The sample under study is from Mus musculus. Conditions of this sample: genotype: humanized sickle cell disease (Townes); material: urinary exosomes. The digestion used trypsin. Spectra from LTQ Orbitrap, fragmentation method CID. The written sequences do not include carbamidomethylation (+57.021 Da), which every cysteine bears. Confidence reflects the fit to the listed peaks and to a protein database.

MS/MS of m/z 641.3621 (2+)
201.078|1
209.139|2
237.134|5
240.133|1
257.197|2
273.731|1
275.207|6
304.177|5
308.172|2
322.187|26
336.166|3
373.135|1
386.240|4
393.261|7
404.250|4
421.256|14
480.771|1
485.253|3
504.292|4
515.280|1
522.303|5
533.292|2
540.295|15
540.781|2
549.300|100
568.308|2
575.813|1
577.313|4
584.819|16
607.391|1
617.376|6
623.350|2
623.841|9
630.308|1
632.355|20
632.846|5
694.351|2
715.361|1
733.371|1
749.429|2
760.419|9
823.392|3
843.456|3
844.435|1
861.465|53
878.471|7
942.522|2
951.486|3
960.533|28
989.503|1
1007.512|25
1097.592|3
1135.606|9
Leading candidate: IAHVTLNEEKK (prob. 99%)
Mods: none; Chemical formula: C56H96N16O18; Backbone bonds with an ion: 9 of 10; Protein match: Meprin A subunit alpha (Mep1a, P28825); Precursor neutral mass: 1280.710 Da
Fragment assignments: y2 +KK = 275.207; y3 +E = 404.250; y4 +E = 533.292; y6 +LN = 760.419; y7 +T = 861.465; y8 +V = 960.533; y8(2+) = 480.771; y9 +H = 1097.592; y9(2+) = 549.300; y10(2+) +A = 584.819; b3 +IAH = 322.187; b4 +V = 421.256; b5 +T = 522.303; b7 +LN = 749.429; b8 +E = 878.471; b9 +E = 1007.512; b10 +K = 1135.606; b10(2+) = 568.308; y2-H2O = 257.197; y3-H2O = 386.240; y4-H2O = 515.280; y5-NH3 = 630.308; y7-H2O = 843.456; y7-NH3 = 844.435; y8-H2O = 942.522; y9-H2O(2+) = 540.295; y10-H2O(2+) = 575.813; b3-H2O = 304.177; b5-H2O = 504.292; b6-H2O = 617.376; b9-H2O = 989.503; a4 = 393.261; prec-H2O(2+) = 632.355; prec-NH3(2+) = 632.846; int. HV-CO = 209.139; int. HV = 237.134; int. AHV = 308.172; int. NEE = 373.135